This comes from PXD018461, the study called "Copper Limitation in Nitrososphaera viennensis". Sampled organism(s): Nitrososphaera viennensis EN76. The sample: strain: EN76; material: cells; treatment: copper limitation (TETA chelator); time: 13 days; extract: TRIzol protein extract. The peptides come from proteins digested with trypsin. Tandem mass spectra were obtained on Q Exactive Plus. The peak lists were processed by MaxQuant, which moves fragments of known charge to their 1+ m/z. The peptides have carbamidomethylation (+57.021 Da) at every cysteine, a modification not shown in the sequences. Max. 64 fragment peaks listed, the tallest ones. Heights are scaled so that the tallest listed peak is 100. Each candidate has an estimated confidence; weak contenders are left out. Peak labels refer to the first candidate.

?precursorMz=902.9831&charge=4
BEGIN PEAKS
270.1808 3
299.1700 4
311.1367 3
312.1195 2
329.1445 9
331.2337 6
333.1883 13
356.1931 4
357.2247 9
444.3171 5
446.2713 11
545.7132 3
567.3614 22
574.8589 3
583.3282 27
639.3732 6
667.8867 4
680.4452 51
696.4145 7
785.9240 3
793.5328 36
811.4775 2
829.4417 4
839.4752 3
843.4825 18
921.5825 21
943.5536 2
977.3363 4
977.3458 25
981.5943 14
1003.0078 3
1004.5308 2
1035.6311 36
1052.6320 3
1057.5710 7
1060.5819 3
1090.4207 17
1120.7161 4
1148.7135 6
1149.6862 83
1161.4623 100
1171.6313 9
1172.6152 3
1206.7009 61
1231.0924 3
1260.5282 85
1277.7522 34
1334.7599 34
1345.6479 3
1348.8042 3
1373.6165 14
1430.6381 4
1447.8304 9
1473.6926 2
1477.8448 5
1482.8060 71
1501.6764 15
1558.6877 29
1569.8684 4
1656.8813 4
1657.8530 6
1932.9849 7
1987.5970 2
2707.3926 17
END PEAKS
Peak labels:
ion	m/z
int. AEQ-H2O	311.1367
int. AEQ	329.1445
y3	333.1883
int. LQN	356.1931
b3	357.2247
y4	446.2713
b5	567.3614
b10++	574.8589
y5	583.3282
b11++	639.3732
b6	680.4452
y6	696.4145
b7	793.5328
y7	843.4825
b8	921.5825
b9	1035.6311
y9	1057.5710
a10	1120.7161
b10	1148.7135
y10	1171.6313
y22++	1231.0924
b11	1277.7522
b12	1348.8042
b13	1477.8448
y13	1482.8060
y14	1569.8684
y15	1656.8813
y17	1932.9849
Putative peptide: RSLPILLQNIEAEQAEFSSPTLNDVFIHLTGR
Confidence: 99%
Chemical formula: C161H258N44O50
Monoisotopic mass: 3607.8998 Da
Precursor error: +1.0 ppm
Bonds covered: 21 of 31
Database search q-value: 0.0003
Source protein: ABC efflux transporter, ATP-binding protein, Drug Exporter-1 (DrugE1) Family (NVIE_025090, A0A060HMQ6)
Species: Nitrososphaera viennensis
Observed mass: 3607.903 Da
Residues whose order the peaks leave open: R1-L3, P4-I5, Q14-A15, E16-F17, P20-L22, D24-V25, T30-R32